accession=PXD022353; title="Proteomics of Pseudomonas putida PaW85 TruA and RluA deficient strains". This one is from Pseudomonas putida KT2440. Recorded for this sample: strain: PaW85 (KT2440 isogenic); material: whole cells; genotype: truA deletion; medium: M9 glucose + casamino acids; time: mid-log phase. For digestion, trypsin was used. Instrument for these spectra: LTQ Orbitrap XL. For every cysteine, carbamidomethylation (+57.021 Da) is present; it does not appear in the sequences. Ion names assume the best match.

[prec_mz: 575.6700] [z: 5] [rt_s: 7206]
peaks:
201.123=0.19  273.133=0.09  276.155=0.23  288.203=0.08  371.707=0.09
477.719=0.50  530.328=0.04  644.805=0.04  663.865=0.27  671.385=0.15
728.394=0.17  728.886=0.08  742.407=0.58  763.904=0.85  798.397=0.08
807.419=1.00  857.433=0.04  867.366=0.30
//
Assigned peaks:
mz,ion
742.407,y6
371.707,y6^2
273.133,a2
288.203,y2
530.328,y4
857.433,y7
Call: NWNLDCKNPHTGEQVSHDPDELLR, 60%; or another sequence or form, 40%
Neutral mass: 2873.314 Da